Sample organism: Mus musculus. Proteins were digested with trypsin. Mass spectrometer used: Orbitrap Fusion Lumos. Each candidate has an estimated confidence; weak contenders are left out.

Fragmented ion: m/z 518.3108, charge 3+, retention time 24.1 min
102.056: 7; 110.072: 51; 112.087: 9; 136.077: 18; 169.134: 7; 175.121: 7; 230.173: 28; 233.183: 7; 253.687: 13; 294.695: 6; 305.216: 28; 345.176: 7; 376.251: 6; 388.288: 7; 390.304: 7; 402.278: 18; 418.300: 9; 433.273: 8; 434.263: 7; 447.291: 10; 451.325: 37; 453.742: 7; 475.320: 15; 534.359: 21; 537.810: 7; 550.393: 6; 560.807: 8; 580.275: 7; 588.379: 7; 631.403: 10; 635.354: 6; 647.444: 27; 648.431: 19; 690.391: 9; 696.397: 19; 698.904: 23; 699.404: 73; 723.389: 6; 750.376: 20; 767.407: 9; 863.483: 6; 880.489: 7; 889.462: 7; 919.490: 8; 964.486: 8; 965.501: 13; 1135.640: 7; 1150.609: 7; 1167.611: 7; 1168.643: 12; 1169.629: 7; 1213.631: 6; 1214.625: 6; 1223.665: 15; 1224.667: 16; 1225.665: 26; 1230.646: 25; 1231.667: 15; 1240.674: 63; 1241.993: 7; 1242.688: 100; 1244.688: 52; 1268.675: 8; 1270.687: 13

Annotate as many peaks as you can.
y1 +K[TMTpro] (451.325), y2 +V (550.393), y3 +P (647.444), y4²⁺ +R (402.278), y7 +GC[Carbamidomethyl]D (1135.640), b1 +[TMTpro]-L (418.300), b2 +G (475.320), b3 +C[Carbamidomethyl] (635.354), b4 +D (750.376), b5²⁺ +R (453.742), b5-NH3 (889.462), a1 (390.304), imm(R-NH3) (112.087), intact tag (305.216)

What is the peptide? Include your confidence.
[TMTpro]-LGC[Carbamidomethyl]DRPVK[TMTpro] [confident]